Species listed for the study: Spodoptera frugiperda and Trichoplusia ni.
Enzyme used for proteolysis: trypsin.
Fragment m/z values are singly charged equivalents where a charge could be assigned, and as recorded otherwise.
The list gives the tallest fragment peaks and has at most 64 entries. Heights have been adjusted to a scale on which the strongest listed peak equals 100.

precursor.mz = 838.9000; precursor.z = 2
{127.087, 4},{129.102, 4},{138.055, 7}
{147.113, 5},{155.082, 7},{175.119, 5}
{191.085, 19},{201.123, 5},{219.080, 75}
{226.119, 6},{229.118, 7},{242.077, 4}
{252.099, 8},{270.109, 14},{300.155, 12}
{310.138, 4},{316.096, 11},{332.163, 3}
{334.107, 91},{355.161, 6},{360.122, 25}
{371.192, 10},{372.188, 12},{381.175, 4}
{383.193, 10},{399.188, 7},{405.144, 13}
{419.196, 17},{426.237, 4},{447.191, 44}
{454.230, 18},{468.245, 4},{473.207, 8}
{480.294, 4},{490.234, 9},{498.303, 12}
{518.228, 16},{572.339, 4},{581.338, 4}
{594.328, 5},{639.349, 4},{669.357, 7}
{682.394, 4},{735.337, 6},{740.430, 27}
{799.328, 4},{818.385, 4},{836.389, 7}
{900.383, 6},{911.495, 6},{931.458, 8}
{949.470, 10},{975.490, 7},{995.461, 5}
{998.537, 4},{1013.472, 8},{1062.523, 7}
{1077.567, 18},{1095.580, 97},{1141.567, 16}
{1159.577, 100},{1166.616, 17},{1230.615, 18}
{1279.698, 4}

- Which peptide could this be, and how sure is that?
  M[+15.9949]ADLAPSGTATM[+15.9949]HTIK
Assignment confidence: 0.99

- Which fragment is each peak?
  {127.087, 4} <?>,{129.102, 4} <y1-H2O>,{138.055, 7} <?>
{147.113, 5} <y1>,{155.082, 7} <b2-CH4SO>,{175.119, 5} <?>
{191.085, 19} <a2>,{201.123, 5} <int DL-CO>,{219.080, 75} <b2>
{226.119, 6} <?>,{229.118, 7} <int DL>,{242.077, 4} <?>
{252.099, 8} <?>,{270.109, 14} <b3-CH4SO>,{300.155, 12} <int ADL>
{310.138, 4} <?>,{316.096, 11} <b3-H2O>,{332.163, 3} <?>
{334.107, 91} <b3>,{355.161, 6} <?>,{360.122, 25} <?>
{371.192, 10} <int ADLA>,{372.188, 12} <?>,{381.175, 4} <?>
{383.193, 10} <b4-CH4SO>,{399.188, 7} <?>,{405.144, 13} <?>
{419.196, 17} <a4>,{426.237, 4} <?>,{447.191, 44} <b4>
{454.230, 18} <b5-CH4SO>,{468.245, 4} <?>,{473.207, 8} <?>
{480.294, 4} <y4-H2O>,{490.234, 9} <a5>,{498.303, 12} <y4>
{518.228, 16} <b5>,{572.339, 4} <?>,{581.338, 4} <y5-CH4SO>
{594.328, 5} <?>,{639.349, 4} <?>,{669.357, 7} <?>
{682.394, 4} <?>,{735.337, 6} <?>,{740.430, 27} <?>
{799.328, 4} <?>,{818.385, 4} <?>,{836.389, 7} <?>
{900.383, 6} <?>,{911.495, 6} <y9-CH4SO>,{931.458, 8} <?>
{949.470, 10} <?>,{975.490, 7} <y9>,{995.461, 5} <?>
{998.537, 4} <?>,{1013.472, 8} <?>,{1062.523, 7} <y10>
{1077.567, 18} <?>,{1095.580, 97} <y11-CH4SO>,{1141.567, 16} <y11-H2O>
{1159.577, 100} <y11>,{1166.616, 17} <y12-CH4SO>,{1230.615, 18} <y12>
{1279.698, 4} <y13-CH4SO>